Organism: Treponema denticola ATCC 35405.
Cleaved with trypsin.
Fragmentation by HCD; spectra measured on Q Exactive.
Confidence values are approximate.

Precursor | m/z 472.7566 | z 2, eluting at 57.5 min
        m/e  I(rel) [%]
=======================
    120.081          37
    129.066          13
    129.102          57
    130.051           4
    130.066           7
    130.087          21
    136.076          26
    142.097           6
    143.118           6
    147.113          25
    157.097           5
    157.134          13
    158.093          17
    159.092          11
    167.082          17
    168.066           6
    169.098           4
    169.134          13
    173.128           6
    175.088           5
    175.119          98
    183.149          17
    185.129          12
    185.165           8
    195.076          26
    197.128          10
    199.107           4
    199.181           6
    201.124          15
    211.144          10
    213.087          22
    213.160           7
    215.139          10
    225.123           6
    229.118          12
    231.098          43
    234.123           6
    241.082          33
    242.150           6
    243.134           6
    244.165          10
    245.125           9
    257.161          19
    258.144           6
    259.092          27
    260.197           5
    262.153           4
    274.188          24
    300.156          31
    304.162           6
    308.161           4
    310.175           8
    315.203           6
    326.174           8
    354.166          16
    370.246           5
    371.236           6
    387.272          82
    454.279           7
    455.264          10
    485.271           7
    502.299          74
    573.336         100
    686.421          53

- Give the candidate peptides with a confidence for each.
  EELADLVR
Chance of being right: 0.99

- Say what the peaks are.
  157.134 = int(LA-CO), 158.093 = y1-NH3, 175.119 = y1, 185.129 = int(LA), 185.165 = int(LV-CO), 201.124 = int(DL-CO), 213.160 = int(LV), 215.139 = int(EL-CO), 225.123 = int(EL-H2O), 229.118 = int(DL), 231.098 = a2, 241.082 = b2-H2O, 243.134 = int(EL), 257.161 = y2-NH3, 259.092 = b2, 274.188 = y2, 300.156 = int(LAD), 354.166 = b3-H2O, 370.246 = y3-NH3, 387.272 = y3, 485.271 = y4-NH3, 502.299 = y4, 573.336 = y5, 686.421 = y6

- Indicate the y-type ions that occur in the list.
  y1, y2, y3, y4, y5 and y6.

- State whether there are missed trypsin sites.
  None.

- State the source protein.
  Chaperone protein HtpG (htpG, P61188), residues 406 to 413.